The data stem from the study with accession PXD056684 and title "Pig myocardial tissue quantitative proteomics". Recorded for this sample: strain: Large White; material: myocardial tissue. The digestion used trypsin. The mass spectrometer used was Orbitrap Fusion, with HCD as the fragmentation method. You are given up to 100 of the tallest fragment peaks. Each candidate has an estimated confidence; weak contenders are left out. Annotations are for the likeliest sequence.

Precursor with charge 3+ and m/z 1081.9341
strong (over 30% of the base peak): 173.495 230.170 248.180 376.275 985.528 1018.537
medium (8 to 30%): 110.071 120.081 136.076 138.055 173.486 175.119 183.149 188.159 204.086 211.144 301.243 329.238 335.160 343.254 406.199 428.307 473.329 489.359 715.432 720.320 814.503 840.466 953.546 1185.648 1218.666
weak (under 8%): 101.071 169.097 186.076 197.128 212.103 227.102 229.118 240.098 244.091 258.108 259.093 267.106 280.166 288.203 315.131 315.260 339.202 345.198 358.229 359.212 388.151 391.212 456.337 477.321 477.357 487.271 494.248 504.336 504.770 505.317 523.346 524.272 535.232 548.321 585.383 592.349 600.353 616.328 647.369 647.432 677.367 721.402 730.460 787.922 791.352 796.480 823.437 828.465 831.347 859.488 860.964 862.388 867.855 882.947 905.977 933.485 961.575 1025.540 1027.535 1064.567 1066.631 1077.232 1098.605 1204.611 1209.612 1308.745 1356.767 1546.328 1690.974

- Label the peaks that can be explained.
  376.275 y1, 505.317 y2, 592.349 y3, 840.466 y5, 953.546 y6, 1066.631 y7, 1308.745 y9, 787.922 y11++, 329.238 b1, 428.307 b2, 715.432 b4, 814.503 b5, 961.575 b6, 1218.666 b8, 1025.540 b15++, 721.402 y4-H2O, 823.437 y5-NH3, 301.243 a1, 339.202 internal PIQ, 101.071 Imm-Q, 110.071 Imm-H, 120.081 Imm-F, 230.170 whole tag

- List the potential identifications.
  (tmt)-VVWTVFQEPIQLHENQILTFSEK(tmt)
Confidence: very strong

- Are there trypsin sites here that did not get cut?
  No missed sites.

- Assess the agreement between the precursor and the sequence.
  Error in ppm: +1.8 (calculated m/z 1081.9321).

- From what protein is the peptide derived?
  Carbonic anhydrase 4 (CA4, A0A8D1G474), residues 313 to 335.

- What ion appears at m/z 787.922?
  The peak at m/z 787.922 is the ion y11++, which here means the last 11 residues (HENQILTFSEK), charge 2+.